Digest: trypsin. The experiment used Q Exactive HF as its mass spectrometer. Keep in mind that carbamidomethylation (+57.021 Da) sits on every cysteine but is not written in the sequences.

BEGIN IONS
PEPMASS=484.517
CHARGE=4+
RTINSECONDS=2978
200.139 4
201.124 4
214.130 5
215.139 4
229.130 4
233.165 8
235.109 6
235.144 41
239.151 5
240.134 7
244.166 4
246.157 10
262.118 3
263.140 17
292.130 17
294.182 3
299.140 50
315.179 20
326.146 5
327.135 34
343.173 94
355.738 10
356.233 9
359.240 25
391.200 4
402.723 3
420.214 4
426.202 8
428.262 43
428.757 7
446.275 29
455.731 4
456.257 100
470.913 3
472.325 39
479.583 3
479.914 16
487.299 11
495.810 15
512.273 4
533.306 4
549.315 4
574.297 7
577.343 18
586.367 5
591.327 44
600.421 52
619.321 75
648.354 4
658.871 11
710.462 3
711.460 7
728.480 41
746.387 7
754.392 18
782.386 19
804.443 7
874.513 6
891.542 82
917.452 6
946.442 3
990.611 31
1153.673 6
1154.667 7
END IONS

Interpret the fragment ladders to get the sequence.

A neutral mass of 1934.039 Da follows from the precursor at m/z 484.517 with charge 4+.

Reading from the C-terminal end, the y series starts at water plus a proton (19.018):
y2 246.157: +227.139 = possibly A + R, or L/I + N, or Q + V (order not shown)
y3 359.240: +113.083 = L/I
y4 472.325: +113.085 = L/I
y5 600.421: +128.096 = K
y6 728.480: +128.059 = Q
y7 891.542: +163.062 = Y
y8 990.611: +99.069 = V
y9 1153.673: +163.062 = Y
Delta (MH+ - last y): 781.37 = an unassigned stretch

From a start of one proton (1.007), the b ions read from the N-terminal end:
b2 214.130: +213.123 = possibly G + R, or N + V (order not shown)
b3 343.173: +129.043 = E
b4 456.257: +113.084 = L/I
b5 619.321: +163.064 = Y
b6 782.386: +163.065 = Y

From these steps alone: <gap 213.123>ELYYYVYQKLL<gap 227.139>. Any L could be I.

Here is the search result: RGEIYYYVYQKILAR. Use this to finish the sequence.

RG weighs 213.123, for the gap of 213.123.
AR weighs 227.138, for the gap of 227.139.
Whole peptide: calculated 1934.041 Da, measured 1934.039.

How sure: fairly confident, 90%
Marked peaks: 246.157 y2 +AR, 359.240 y3 +L, 472.325 y4 +I, 600.421 y5 +K, 728.480 y6 +Q, 891.542 y7 +Y, 446.275 y7^2, 990.611 y8 +V, 495.810 y8^2, 1153.673 y9 +Y, 577.343 y9^2, 658.871 y10^2 +Y, 214.130 b2 +RG, 343.173 b3 +E, 456.257 b4 +I, 619.321 b5 +Y, 782.386 b6 +Y, 229.130 y2-NH3, 356.233 y6-NH3^2, 874.513 y7-NH3, 487.299 y8-NH3^2, 326.146 b3-NH3, 315.179 a3, 428.262 a4, 591.327 a5, 754.392 a6, 235.144 int. YV-CO, 263.140 int. YV, 292.130 int. YQ, 299.140 int. YY-CO, 327.135 int. YY, 391.200 int. VYQ, 426.202 int. YYV, 533.306 int. YQKI, 1154.667 y9 iso1